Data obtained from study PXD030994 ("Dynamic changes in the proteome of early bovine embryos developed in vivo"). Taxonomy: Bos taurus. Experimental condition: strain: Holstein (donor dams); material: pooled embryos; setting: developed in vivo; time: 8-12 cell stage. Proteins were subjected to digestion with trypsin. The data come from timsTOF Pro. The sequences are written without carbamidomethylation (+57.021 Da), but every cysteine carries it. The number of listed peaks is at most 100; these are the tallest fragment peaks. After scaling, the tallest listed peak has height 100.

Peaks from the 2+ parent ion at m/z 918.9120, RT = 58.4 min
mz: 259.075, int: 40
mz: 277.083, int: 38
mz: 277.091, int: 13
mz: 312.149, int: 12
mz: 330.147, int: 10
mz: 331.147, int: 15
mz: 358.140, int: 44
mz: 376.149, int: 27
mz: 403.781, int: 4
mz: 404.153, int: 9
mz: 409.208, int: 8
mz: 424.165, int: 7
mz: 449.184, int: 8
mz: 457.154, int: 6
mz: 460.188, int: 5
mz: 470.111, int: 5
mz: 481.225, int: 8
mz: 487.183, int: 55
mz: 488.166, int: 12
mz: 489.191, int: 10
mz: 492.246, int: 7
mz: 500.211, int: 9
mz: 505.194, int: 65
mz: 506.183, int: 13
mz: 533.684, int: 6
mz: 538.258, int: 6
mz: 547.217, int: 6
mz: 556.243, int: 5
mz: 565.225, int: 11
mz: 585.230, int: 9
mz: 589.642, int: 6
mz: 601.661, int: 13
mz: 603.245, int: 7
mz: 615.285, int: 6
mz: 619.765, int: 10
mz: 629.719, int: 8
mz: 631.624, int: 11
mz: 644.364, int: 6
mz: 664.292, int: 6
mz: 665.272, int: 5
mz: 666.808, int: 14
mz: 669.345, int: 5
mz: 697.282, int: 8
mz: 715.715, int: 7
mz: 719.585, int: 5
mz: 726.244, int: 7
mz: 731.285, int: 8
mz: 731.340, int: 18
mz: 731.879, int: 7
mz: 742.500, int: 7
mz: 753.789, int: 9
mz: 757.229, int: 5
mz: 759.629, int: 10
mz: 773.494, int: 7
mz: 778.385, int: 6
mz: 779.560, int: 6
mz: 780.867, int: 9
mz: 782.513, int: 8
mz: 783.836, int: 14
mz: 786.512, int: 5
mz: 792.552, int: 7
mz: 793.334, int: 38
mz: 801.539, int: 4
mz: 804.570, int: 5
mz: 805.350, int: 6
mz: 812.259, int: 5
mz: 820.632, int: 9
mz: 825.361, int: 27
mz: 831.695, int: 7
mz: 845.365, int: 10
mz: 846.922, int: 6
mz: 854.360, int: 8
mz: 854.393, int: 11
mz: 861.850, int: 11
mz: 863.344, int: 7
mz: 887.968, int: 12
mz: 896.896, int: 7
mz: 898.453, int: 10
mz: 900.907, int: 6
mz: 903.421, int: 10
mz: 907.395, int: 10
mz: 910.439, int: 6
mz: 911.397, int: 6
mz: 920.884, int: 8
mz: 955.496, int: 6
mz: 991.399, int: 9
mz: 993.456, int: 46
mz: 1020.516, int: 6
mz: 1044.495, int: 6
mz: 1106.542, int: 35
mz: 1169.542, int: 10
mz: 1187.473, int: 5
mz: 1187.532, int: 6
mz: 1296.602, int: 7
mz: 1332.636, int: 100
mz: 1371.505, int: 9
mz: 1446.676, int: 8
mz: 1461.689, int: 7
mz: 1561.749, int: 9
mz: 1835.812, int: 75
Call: EM(ox)VEPELSIEVCEEK
Probability correct: 99%
Bonds covered: 9 of 14
Organism: Bos taurus
Measured neutral mass: 1835.809 Da
Annotation: 259.075 b_2-H2O, 277.083 b_2, 358.140 b_3-H2O, 376.149 b_3, 487.183 b_4-H2O, 505.194 b_4, 547.217 y_4-H2O, 565.225 y_4, 664.292 y_5, 666.808 y_11 2+, 669.345 int PELSIE, 731.285 b_6, 731.340 y_12 2+, 780.867 y_13 2+, 793.334 y_6, 854.393 y_14 2+, 993.456 y_8, 1044.495 b_9, 1106.542 y_9, 1332.636 y_11, 1461.689 y_12